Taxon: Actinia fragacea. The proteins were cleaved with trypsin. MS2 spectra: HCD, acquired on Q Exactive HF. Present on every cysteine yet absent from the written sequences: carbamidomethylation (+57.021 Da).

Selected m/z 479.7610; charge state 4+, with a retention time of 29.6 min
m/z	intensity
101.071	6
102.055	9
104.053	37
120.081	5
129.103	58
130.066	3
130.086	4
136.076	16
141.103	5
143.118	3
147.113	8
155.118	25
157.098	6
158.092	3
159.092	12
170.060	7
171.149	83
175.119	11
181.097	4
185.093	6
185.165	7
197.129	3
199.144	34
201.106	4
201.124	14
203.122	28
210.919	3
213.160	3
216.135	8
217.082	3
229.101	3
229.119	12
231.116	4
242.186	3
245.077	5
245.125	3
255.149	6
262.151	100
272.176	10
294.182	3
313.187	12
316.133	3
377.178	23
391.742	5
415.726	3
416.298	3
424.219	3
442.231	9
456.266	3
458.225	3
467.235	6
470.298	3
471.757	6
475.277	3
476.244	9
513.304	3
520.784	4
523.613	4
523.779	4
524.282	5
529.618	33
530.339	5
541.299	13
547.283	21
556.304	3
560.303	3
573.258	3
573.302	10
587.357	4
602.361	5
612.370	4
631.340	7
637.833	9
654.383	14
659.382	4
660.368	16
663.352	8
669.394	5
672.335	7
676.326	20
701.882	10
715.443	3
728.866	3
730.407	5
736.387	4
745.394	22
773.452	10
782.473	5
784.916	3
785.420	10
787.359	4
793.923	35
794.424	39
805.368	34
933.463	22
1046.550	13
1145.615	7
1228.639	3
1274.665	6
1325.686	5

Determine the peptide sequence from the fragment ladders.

The precursor has m/z 479.7610 and charge 4+, which gives a neutral mass of 1915.015 Da.

y ladder, starting at 19.018 for water plus a proton, read from the C-terminus:
y1 175.119: +156.101 = R
y2 262.151: +87.032 = S
y3 377.178: +115.027 = D
y4 476.244: +99.066 = V
y5 547.283: +71.039 = A
y6 676.326: +129.043 = E
y7 805.368: +129.042 = E
y8 933.463: +128.095 = K
y9 1046.550: +113.087 = L/I
y10 1145.615: +99.065 = V
y11 1274.665: +129.050 = E
Last y ion to whole peptide (MH+): 641.36 = a stretch that the mass alone does not identify

These singly charged ions give only part of the sequence: {641.36}EVLKEEAVDSR. Any L could be I.

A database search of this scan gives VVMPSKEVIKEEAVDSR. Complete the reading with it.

Gap 641.36 -> VVMPSK (641.357)
The whole peptide comes to 1915.008 Da, against 1915.015 measured.

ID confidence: 0.99
Marked peaks: y2 at 262.15; a2 at 171.15; y14²⁺ M+1 at 794.42; immonium M at 104.05; y14²⁺ at 793.92; y7 at 805.37; b2 at 199.14; y14³⁺ at 529.62; internal-VM-CO at 203.12; y3 at 377.18; y13²⁺ at 745.39; y8 at 933.46; y5 at 547.28; y6 at 676.33; internal-PSKEVI at 654.38; internal-EV-CO at 201.12; internal-PSKEV at 541.30; y9 at 1046.55; internal-PSK at 313.19; internal-EV at 229.12; y1 at 175.12; y12²⁺ at 701.88; immonium E at 102.06; internal-PSKE at 442.23; y11²⁺ at 637.83; y4 at 476.24; internal-SK at 216.14; y10 at 1145.62; internal-VI-CO at 185.17; internal-PS-CO at 157.10; y8²⁺ at 467.24; internal-PS at 185.09; y11 at 1274.67; y9²⁺ M+1 at 524.28; internal-MP-CO at 201.11; y9²⁺ at 523.78; y13-H2O²⁺ at 736.39; y7-H2O at 787.36; internal-VM at 231.12; y14-H2O²⁺ at 784.92; y2-NH3 at 245.13; internal-IK at 242.19; internal-KEVI at 470.30; y8-H2O²⁺ at 458.23; y1-NH3 at 158.09; internal-VI at 213.16; internal-MPS at 316.13; internal-MP at 229.10